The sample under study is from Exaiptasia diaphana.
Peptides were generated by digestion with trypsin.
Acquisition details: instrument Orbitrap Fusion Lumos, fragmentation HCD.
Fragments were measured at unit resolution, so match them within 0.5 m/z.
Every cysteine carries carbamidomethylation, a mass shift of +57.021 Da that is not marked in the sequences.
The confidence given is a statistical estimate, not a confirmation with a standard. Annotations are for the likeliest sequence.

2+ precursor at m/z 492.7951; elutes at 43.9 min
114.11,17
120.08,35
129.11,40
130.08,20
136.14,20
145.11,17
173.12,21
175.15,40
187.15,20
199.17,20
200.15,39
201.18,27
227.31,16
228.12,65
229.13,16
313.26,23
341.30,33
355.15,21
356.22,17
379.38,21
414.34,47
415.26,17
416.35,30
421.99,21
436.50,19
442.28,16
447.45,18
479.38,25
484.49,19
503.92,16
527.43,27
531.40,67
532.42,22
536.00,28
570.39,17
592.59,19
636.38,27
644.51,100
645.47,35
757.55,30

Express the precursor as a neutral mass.
That works out to 983.576 Da: (m/z − 1.00728) × 2.

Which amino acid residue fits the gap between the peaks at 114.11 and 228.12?
Measured gap 114.01 versus residue mass 114.04: a match to asparagine (N).

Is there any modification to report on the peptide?
Reportable modification: yes; acetylation on the N-terminus.

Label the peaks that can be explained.
ion	m/z
y1	175.15
y3	416.35
y4	531.40
y5	644.51
y6	757.55
y6^2+	379.38
y7^2+	436.50
b1	114.11
b2	228.12
b3	341.30
a2	200.15
a3	313.26
y4 M+1	532.42
y5 M+1	645.47

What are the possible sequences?
(+42.01)-ANLLDIKR (confidence 99%)

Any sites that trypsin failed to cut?
1 skipped, after K7.